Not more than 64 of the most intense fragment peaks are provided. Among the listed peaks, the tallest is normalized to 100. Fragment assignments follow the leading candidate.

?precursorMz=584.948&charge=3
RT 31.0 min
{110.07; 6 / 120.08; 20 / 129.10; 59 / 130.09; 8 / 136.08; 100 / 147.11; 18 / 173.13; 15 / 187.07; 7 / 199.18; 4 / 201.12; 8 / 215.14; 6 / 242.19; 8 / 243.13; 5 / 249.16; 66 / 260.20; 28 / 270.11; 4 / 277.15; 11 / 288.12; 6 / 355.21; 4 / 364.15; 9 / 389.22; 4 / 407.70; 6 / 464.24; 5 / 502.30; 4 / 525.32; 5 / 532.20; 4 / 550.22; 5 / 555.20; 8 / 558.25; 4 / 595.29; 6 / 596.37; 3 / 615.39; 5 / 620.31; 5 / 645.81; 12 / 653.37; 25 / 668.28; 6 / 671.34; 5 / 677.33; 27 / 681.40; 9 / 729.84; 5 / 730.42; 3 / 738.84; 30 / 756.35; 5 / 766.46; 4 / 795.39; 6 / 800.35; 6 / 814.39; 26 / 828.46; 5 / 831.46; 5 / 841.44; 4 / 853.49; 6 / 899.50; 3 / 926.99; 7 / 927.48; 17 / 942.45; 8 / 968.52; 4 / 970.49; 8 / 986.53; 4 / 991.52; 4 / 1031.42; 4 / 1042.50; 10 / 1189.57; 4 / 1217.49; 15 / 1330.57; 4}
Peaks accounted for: y1 (147.11), y2 (260.20), y6 (620.31), y7 (677.33), y8 (814.39), y8 2+ (407.70), y9 (927.48), y9 2+ (464.24), y10 (1042.50), y11 (1189.57), y11 2+ (595.29), y12 2+ (645.81), y14 2+ (738.84), y15 2+ (795.39), b2 (277.15), y1-H2O (129.10), y1-NH3 (130.09), y2-H2O (242.19), y14-H2O 2+ (729.84), a2 (249.16), internal GE (187.07), internal GET-H2O (270.11), internal GET (288.12), internal TFD (364.15), H immonium (110.07), F immonium (120.08), Y immonium (136.08)
Best candidate: YLGETFDIHGGGMDLK
How sure: almost certain
Close rivals: none
Modifications: none; Calculated monoisotopic mass: 1751.8189 Da; Matched intensity: 69%; Bond coverage: 11 of 15; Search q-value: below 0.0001

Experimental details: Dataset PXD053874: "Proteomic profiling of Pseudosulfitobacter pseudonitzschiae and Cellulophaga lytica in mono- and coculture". Species in the dataset: Cellulophaga lytica and Pseudosulfitobacter pseudonitzschiae. Conditions of this sample: material: cells from agar colonies; medium: RMAR agar (1.2% agar). The proteins underwent trypsin digestion. Fragmentation by HCD; spectra measured on Orbitrap Exploris 480.